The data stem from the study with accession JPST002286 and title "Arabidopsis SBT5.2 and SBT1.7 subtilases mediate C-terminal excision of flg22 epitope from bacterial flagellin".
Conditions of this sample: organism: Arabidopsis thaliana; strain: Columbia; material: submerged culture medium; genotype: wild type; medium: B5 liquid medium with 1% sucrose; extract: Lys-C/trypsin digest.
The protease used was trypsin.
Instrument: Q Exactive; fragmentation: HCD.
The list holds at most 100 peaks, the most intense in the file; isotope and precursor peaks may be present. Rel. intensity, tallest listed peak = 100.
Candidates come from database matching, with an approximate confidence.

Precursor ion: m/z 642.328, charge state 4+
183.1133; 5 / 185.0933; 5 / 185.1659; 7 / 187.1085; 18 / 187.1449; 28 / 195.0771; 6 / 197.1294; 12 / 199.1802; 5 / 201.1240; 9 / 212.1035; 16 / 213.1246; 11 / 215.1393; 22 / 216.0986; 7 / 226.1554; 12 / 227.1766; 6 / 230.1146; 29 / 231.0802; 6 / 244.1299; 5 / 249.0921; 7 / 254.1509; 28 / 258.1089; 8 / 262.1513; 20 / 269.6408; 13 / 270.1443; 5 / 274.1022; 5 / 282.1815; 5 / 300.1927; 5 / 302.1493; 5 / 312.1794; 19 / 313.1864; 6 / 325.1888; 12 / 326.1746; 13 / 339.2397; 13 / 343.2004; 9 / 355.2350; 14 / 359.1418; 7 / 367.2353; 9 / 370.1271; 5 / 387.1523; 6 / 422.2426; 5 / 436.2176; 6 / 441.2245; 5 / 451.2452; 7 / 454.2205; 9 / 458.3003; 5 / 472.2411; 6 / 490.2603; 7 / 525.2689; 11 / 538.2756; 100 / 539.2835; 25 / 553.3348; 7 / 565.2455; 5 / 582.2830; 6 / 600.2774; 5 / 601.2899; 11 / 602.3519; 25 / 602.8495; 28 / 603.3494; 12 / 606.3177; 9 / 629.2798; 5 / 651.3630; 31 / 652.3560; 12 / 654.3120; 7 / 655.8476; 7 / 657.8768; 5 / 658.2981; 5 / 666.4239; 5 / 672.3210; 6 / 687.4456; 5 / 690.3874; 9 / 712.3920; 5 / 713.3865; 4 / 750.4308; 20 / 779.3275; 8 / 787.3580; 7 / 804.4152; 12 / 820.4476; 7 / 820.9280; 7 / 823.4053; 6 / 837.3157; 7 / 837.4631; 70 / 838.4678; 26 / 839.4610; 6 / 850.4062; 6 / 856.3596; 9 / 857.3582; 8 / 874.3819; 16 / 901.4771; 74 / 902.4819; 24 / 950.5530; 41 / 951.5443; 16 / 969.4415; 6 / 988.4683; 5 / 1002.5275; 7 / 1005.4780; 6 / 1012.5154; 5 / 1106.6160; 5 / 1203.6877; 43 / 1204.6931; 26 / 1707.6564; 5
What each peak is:
312.1794  y2 +HR
441.2245  y3 +E
538.2756  y4 +P
269.6408  y4++
651.3630  y5 +L
750.4308  y6 +V
837.4631  y7 +S
950.5530  y8 +I
1106.6160  y10 +GV
1203.6877  y11 +P
602.3519  y11++
215.1393  b2 +LT
343.2004  b3 +Q
472.2411  b4 +E
601.2899  b5 +E
672.3210  b6 +A
787.3580  b7 +D
874.3819  b8 +S
820.4476  y7-NH3
657.8768  y12-NH3++
197.1294  b2-H2O
325.1888  b3-H2O
326.1746  b3-NH3
654.3120  b6-H2O
856.3596  b8-H2O
969.4415  b9-H2O
187.1449  a2
183.1133  SL-H2O internal
187.1085  SV internal
201.1240  SL internal
212.1035  TQ-H2O internal
230.1146  TQ internal
231.0802  M[Oxidation]T-H2O internal
249.0921  M[Oxidation]T internal
254.1509  PGV internal
258.1089  QE internal
282.1815  VIS-H2O internal
300.1927  VIS internal
367.2353  PGVI internal
387.1523  QEE internal
553.3348  PGVISV internal
270.1443  y4++ isotope
539.2835  y4 isotope
602.8495  y11++ isotope
603.3494  y11++ 2nd isotope
838.4678  y7 isotope
857.3582  b8-H2O isotope
1204.6931  y11 isotope
Putative peptide: LTQEEADSLM[Oxidation]TQPGVISVLPEHR
Confidence in the match: 99%
Mods: oxidation on M10
Molecular formula: C109H180N30O39S
Calculated monoisotopic mass: 2565.2745 Da
Intensity explained: 64%
Neutral mass: 2565.283 Da